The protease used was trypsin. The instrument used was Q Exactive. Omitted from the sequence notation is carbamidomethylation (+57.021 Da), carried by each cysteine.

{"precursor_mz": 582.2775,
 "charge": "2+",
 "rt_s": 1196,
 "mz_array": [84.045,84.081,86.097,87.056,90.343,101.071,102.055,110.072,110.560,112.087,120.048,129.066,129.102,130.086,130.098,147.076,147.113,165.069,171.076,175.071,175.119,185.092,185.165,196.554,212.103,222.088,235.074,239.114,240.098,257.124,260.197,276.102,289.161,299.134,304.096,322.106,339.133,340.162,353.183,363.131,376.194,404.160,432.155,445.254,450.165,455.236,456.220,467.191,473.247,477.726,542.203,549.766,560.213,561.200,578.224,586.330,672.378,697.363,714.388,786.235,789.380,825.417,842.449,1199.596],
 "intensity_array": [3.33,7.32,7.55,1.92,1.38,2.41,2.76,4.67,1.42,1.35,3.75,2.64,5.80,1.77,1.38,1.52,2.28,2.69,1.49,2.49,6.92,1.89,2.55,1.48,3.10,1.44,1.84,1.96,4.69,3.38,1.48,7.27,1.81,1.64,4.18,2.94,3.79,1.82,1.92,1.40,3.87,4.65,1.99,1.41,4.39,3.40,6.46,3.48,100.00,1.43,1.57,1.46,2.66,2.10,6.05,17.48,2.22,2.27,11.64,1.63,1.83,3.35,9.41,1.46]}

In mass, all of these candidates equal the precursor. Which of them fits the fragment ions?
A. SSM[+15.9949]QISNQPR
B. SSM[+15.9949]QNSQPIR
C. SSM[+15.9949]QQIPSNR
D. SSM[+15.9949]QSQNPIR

The answer is C, SSM[+15.9949]QQIPSNR. The counts of b and y ions that match are 6 for A, 6 for B, 11 for C and 6 for D.

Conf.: very high, 99%
Fragment ions: 473.247 y(4) | 586.330 y(5) | 714.388 y(6) | 842.449 y(7) | 86.097 immonium L/I | 276.102 int(M[+15.9949]Q) | 175.119 y(1) | 456.220 y(4)-NH3 | 578.224 b(5) | 404.160 int(M[+15.9949]QQ) | 450.165 b(4) | 304.096 b(3)-H2O | 376.194 y(3) | 455.236 y(4)-H2O | 257.124 int(QQ) | 825.417 y(7)-NH3 | 84.045 immonium Q-NH3 | 322.106 b(3) | 560.213 b(5)-H2O | 175.071 b(2) | 101.071 immonium Q | 697.363 y(6)-NH3 | 561.200 b(5)-NH3 | 432.155 b(4)-H2O | 87.056 immonium N | 185.092 int(PS) | 235.074 int(SM[+15.9949]) | 289.161 y(2) | 299.134 int(PSN) | 147.076 a(2) | 363.131 int(SM[+15.9949]Q) | 112.087 immonium R-NH3